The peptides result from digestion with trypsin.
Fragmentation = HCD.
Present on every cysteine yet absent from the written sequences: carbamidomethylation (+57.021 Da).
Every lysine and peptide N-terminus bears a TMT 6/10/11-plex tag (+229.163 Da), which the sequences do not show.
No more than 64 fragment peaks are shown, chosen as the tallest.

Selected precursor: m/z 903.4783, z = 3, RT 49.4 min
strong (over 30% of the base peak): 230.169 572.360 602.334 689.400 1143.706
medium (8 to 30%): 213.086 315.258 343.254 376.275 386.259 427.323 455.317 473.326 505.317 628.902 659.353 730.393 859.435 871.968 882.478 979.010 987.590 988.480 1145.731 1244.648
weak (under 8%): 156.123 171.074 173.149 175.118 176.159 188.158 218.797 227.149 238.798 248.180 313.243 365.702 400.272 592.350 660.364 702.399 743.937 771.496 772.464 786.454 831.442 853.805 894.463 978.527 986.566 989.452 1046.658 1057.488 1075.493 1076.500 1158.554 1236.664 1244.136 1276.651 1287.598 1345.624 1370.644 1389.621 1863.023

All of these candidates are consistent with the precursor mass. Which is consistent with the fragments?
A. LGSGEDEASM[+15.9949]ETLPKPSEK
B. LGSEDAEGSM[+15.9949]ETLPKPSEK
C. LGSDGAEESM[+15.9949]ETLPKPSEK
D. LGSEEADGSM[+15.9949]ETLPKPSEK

Final answer: C, LGSDGAEESM[+15.9949]ETLPKPSEK.

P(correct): 99%
Peaks accounted for:
230.169	whole tag
315.258	a1
343.254	b1
376.275	y1
400.272	b2
427.323	int PK-CO
455.317	int PK
505.317	y2
572.360	y6^2
592.350	y3
602.334	b4
628.902	y7^2
659.353	b5
689.400	y4
702.399	a6
730.393	b6
831.442	a7
859.435	b7
988.480	b8
1046.658	y5
1057.488	b9-H2O
1143.706	y6